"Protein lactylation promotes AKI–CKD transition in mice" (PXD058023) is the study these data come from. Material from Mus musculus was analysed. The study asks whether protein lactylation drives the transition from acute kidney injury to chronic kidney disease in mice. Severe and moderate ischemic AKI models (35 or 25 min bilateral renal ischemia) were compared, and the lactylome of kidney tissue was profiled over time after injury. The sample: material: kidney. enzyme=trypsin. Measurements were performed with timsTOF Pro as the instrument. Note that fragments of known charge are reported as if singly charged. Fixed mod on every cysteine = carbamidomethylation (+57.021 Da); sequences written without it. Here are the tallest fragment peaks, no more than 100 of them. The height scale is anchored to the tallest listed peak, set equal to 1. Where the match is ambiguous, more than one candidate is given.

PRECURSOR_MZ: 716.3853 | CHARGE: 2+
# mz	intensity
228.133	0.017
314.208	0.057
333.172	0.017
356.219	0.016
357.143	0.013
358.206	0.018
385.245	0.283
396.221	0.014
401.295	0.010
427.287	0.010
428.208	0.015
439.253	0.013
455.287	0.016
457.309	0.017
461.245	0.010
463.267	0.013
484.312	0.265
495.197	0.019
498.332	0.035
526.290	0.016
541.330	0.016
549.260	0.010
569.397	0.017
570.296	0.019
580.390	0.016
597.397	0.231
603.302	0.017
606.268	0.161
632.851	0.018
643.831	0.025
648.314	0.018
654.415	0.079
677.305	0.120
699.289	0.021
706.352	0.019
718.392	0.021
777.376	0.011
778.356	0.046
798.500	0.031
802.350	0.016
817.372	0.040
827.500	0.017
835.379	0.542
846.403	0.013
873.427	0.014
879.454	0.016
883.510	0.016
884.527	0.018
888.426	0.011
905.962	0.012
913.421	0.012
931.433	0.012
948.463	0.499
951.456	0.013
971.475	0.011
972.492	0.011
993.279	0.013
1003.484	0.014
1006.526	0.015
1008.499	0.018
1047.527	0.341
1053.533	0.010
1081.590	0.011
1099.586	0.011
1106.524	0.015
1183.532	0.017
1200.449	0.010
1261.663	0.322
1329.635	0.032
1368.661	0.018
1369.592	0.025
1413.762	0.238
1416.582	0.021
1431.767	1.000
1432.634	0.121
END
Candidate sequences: {"GLK(+86.04)VLGTAGSEEGK": "probable, 90%"}
Modified residues: hydroxyisobutyrylation on K3; Molecular formula: C61H106N16O23; Bonds covered: 9 of 13; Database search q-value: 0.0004; Species: Mus musculus; Residues whose order the peaks leave open: G1-L2, S10-E11, E12-K14
Assignments:
ion	m/z
y3	333.172
y5	549.260
y6	606.268
y7	677.305
y8	778.356
y9	835.379
y10	948.463
y11	1047.527
y12	1261.663
b3	385.245
b4	484.312
b5	597.397
b6	654.415
b9	883.510
b11	1099.586
y9-H2O	817.372
y10-NH3	931.433
b11-H2O	1081.590
a5	569.397
p	1431.767
K(+86.04)V internal	314.208
LK(+86.04)V internal	427.287